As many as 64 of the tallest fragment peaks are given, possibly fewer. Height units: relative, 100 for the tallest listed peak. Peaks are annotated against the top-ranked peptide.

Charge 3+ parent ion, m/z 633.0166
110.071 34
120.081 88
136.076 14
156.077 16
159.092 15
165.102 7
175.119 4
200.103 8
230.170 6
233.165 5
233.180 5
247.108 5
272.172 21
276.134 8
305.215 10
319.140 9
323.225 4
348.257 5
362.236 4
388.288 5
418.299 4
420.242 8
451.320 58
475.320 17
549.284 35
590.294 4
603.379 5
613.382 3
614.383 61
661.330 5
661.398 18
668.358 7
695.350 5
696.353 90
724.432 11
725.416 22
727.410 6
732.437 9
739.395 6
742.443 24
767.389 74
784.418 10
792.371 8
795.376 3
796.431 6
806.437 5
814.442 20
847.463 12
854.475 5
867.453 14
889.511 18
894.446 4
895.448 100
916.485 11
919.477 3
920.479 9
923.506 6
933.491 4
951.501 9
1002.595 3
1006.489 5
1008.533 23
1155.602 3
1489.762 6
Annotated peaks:
451.32 y1
614.38 y2
742.44 y3
889.51 y4
1002.60 y5
420.24 b1
549.28 b2
696.35 b3
767.39 b4
895.45 b5
1008.53 b6
1155.60 b7
724.43 y3-18
725.42 y3-17
668.36 a3
739.40 a4
867.45 a5
200.10 internal-AQ
276.13 internal-FQ
120.08 F immonium
136.08 Y immonium
305.22 tag ion
Candidates:
  [TMTpro]-DEFAQLFQYK[TMTpro]	0.99
Elemental formula: C77[13C]14H135N15[15N]4O24
Calculated monoisotopic mass: 1896.0278 Da
Mass error: +0.1 ppm
Share of listed intensity explained: 67%
Bonds covered: 9 of 9
Precursor neutral mass: 1896.028 Da

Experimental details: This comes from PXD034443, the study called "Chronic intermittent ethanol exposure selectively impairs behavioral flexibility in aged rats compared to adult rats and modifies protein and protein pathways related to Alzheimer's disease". The sample originates from Rattus norvegicus. Sample details: material: hippocampus; time: aged (70 weeks old at start); tmt mix: ethanol gavage and water gavage rats; fraction: 9. The digestion used trypsin. Instrument = Q Exactive HF.